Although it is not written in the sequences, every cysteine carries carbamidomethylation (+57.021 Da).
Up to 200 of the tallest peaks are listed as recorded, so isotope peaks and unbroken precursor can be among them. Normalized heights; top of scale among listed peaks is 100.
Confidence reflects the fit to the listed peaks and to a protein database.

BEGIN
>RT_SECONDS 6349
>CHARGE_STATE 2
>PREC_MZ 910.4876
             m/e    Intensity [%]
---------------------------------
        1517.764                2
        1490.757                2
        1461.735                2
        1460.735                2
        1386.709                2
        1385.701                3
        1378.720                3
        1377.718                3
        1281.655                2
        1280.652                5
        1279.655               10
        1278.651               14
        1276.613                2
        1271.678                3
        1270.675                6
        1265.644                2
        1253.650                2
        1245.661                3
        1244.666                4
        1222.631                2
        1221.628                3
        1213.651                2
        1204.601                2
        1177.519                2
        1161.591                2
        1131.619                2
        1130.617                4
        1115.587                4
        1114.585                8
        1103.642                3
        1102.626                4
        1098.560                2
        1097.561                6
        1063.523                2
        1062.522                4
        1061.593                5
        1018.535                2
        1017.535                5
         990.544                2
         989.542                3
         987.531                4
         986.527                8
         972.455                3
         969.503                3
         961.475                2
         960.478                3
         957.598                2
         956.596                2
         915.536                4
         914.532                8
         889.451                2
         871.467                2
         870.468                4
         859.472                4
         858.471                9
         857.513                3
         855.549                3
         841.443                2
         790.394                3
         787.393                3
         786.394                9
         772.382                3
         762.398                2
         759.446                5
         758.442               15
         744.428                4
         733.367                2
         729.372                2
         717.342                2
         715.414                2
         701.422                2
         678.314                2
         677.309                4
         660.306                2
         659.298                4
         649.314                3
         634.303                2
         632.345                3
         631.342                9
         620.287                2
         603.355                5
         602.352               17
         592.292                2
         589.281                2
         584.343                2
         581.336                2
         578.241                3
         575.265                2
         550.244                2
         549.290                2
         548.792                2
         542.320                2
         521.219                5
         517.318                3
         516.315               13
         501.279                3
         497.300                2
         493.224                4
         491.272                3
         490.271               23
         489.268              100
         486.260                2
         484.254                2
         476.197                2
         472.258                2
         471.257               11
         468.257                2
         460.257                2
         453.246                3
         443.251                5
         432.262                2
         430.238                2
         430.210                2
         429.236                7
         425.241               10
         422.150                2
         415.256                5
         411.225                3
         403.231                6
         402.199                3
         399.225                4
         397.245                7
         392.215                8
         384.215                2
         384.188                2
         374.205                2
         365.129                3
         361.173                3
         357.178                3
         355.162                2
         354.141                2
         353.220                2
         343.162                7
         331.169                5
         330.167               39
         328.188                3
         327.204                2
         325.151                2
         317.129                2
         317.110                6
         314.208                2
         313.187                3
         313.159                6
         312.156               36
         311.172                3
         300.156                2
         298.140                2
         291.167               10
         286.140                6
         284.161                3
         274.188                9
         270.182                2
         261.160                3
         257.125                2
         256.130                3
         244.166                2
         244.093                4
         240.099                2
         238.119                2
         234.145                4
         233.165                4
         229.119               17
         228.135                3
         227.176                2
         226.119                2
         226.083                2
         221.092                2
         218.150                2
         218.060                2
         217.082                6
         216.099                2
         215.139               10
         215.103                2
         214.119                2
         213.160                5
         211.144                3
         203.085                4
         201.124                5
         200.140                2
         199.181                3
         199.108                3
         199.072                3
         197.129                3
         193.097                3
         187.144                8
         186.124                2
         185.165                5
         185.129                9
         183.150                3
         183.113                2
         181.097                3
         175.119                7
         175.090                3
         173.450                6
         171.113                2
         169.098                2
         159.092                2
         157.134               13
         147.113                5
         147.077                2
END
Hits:
1. IDTLVGCFGVGVIPTGSK [0.99]
Elemental formula: C81H134N20O25S
Calculated monoisotopic mass: 1818.9550 Da
Error: +3.1 ppm
Share of listed intensity explained: 55%
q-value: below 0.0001
Taxon: Fusobacterium nucleatum
Neutral mass: 1818.961 Da
Order not shown by the fragments: I1-D2
Assigned peaks: y5 (489.268), b3 (330.167), b3-18 (312.156), y5+i (490.271), b2 (229.119), y6 (602.352), y8 (758.442), y13 (1278.651), y5-18 (471.257), y13+i (1279.655), int TL (215.139), b4-18 (425.241), y3 (291.167), int TL-28 (187.144), y4 (392.215), y10 (914.532), int DTLV (429.236), int PTGS (343.162), int DT (217.082), b3-18+i (313.159), a4 (415.256), y8+i (759.446), b4 (443.251), y6+i (603.355), y1 (147.113), int LV (213.160), y13+2i (1280.652), int LV-28 (185.165), b3+i (331.169), y11 (1061.593), a2 (201.124), b10 (1062.522), y10+i (915.536), y2 (234.145), int GVGV (313.187), int PT-18 (181.097), int TL-18 (197.129), y14+i (1378.720), y14 (1377.718), int DT-18 (199.072), int IP (211.144), int IP-28 (183.150), y5+2i (491.272), int GCF (365.129), y9 (857.513), y12 (1221.628), int PTG (256.130), int PT (199.108), y5-18+i (472.258), int GC (218.060), int VGC (317.129), b10+i (1063.523), int PTG-18 (238.119), y7 (701.422), y4-18 (374.205), int GCFG (422.150), y6-18 (584.343), y12-17 (1204.601), int PT-28 (171.113), b5 (542.320), int GVG (214.119), int LVG (270.182), y12+i (1222.631), int TLV (314.208), y13+3i (1281.655), b6-18 (581.336), int LVGC (430.210), int DTLV+i (430.238)
Probably co-isolated: AIVDISRDFLNTNGVQQNIDIEVR, charge 3, m/z 910.48; its peaks: y1 (175.119), b2 (185.129), y2 (274.188), b4 (399.225), y3 (403.231), y4 (516.315), y5 (631.342), y6 (744.428), y7 (858.471), b8 (870.468), y8 (986.527), b9 (1017.535), y9 (1114.585), b10 (1130.617), y10 (1213.651), b11 (1244.666), y11 (1270.675)

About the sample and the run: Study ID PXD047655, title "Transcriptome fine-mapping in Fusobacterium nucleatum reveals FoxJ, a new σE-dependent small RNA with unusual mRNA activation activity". The biological source of the sample is Fusobacterium nucleatum subsp. nucleatum ATCC 23726. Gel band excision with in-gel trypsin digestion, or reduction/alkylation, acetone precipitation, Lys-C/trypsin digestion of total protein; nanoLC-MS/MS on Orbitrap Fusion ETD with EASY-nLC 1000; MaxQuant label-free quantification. The enzyme used for digestion was trypsin. Note that the data were acquired on Orbitrap Fusion with HCD fragmentation.